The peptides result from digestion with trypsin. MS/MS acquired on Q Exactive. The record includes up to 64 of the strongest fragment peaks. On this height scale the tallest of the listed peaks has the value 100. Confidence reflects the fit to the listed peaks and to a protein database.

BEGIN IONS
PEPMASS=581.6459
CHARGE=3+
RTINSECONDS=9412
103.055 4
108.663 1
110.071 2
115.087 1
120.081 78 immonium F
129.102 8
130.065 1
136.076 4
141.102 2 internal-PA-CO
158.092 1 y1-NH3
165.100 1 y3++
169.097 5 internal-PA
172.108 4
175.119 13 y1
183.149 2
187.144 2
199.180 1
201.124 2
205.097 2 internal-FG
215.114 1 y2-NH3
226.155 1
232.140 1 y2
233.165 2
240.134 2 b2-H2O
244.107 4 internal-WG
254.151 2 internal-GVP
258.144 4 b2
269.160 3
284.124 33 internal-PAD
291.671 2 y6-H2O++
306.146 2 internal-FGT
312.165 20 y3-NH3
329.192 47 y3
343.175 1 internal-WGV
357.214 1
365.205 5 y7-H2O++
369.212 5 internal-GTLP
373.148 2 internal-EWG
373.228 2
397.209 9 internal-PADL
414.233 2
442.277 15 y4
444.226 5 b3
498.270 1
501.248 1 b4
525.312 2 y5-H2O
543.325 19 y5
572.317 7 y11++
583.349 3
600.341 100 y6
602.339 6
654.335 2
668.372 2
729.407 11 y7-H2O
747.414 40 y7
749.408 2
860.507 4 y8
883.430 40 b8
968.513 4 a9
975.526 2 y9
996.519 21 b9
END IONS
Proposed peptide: KEWGVPADLFGTLPGR, 0.99
Modified residues: none; Chemical formula: C81H123N21O22; Calculated monoisotopic mass: 1741.9152 Da; Precursor mass error: +0.4 ppm; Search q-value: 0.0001